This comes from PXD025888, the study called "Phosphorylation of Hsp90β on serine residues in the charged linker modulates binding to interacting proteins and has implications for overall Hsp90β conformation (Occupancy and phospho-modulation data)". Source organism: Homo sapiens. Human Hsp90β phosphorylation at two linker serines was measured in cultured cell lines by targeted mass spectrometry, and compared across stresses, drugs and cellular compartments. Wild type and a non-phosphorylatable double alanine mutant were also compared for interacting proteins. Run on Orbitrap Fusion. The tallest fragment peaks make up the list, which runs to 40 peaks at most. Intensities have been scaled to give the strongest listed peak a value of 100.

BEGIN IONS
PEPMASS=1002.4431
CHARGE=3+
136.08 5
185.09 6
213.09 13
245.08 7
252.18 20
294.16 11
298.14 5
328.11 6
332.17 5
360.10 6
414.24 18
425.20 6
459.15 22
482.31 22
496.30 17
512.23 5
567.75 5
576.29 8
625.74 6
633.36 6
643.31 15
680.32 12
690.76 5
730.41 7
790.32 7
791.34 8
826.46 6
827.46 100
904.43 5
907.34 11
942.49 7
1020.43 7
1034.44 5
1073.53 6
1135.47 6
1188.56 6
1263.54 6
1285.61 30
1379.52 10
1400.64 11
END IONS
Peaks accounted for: 252.18 y2, 496.30 y4, 633.36 y5, 730.41 y6, 827.46 y7, 414.24 y7(2+), 942.49 y8, 1073.53 y9, 1188.56 y10, 1285.61 y11, 643.31 y11(2+), 1400.64 y12, 294.16 b3, 425.20 b4, 512.23 b5, 907.34 b8, 1020.43 b9, 625.74 b11(2+), 1379.52 b12, 680.32 b7-H3PO4, 185.09 internal DP-CO, 213.09 internal DP, 245.08 internal DE, 328.11 internal DPD, 332.17 internal PPH, 360.10 internal DDE, 459.15 internal DPDM, 576.29 internal PPHPF
Suggested sequence: VGHMSS(ph)VELDDELLDPDMDPPHPFPK(+8)
Match confidence: likely
Also possible: VGHMS(ph)SVELDDELLDPDMDPPHPFPK(+8) (unlikely)
The peaks do not settle the modification site.
Taxon: Homo sapiens; Precursor neutral mass: 3004.307 Da